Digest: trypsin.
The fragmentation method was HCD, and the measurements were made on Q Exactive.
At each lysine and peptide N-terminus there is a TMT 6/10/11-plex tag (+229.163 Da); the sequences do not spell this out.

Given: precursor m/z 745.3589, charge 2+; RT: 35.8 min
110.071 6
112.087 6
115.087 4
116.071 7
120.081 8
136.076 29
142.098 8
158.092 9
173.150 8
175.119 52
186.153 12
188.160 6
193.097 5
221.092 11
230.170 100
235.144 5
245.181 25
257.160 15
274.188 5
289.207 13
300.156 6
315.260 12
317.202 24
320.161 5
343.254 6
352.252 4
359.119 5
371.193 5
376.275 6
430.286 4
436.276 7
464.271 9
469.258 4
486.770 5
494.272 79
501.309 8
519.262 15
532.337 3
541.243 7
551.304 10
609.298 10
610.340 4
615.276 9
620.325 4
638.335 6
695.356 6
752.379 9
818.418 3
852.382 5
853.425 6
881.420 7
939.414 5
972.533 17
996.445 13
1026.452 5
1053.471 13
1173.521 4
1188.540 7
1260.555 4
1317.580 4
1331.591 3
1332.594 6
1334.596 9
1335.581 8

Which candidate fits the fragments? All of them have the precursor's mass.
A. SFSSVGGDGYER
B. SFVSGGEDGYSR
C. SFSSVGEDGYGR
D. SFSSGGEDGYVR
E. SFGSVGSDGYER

D fits best. Ion types: b and y; matched: 9 for A, 5 for B, 9 for C, 17 for D and 5 for E.

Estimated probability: 99%
Explained peaks:
230.170,intact tag
494.272,y(4)
175.119,y(1)
136.076,imm. Y
317.202,b(1)
257.160,y(2)-NH3
996.445,b(8)
1053.471,b(9)
289.207,a(1)
221.092,GY internal
609.298,y(5)
551.304,b(3)
158.092,y(1)-NH3
752.379,b(6)
464.271,b(2)
120.081,imm. F
881.420,b(7)
436.276,a(2)
112.087,imm. R-NH3
695.356,b(5)
853.425,a(7)
638.335,b(4)
193.097,GY-CO internal
1026.452,y(10)
852.382,y(8)
274.188,y(2)
939.414,y(9)
359.119,GGED internal
320.161,GYV internal
620.325,b(4)-H2O
1173.521,y(11)
610.340,a(4)